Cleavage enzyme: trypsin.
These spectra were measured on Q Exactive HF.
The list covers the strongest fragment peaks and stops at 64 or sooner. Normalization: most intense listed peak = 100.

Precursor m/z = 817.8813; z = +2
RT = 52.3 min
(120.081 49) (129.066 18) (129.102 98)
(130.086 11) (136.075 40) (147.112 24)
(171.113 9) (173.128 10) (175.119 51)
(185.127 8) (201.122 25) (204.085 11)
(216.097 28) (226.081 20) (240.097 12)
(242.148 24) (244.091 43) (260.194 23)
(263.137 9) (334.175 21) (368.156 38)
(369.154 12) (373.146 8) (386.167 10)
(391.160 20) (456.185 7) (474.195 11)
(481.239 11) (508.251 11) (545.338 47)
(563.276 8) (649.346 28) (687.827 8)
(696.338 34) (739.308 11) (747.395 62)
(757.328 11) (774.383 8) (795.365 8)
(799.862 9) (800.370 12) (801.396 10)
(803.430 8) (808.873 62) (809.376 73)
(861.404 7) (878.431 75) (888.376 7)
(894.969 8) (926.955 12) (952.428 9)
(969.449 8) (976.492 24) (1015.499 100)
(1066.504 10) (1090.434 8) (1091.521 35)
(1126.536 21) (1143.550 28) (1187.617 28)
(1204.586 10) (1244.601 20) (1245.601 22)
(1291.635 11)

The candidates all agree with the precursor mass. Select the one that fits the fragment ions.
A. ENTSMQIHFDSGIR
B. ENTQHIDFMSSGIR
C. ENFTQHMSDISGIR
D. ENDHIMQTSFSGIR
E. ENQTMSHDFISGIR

Option C. b and y ions matched to peaks: 3 for A, 3 for B, 13 for C, 3 for D and 5 for E.

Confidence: 99%
Identified fragments: 120.081 -> immonium F, 171.113 -> int. GI, 173.128 -> int. IS-CO, 175.119 -> y1, 201.122 -> int. IS, 216.097 -> a2, 226.081 -> b2-H2O, 244.091 -> b2, 373.146 -> b3-H2O, 391.160 -> b3, 474.195 -> b4-H2O, 508.251 -> y9²⁺, 545.338 -> y5, 563.276 -> y10-H2O²⁺, 687.827 -> y12-NH3²⁺, 696.338 -> y12²⁺, 739.308 -> b6-H2O, 747.395 -> y7, 757.328 -> b6, 808.873 -> precursor-H2O²⁺, 809.376 -> precursor-NH3²⁺, 861.404 -> y8-NH3, 878.431 -> y8, 1015.499 -> y9, 1090.434 -> b9, 1126.536 -> y10-NH3, 1143.550 -> y10, 1244.601 -> y11, 1245.601 -> y11 isotope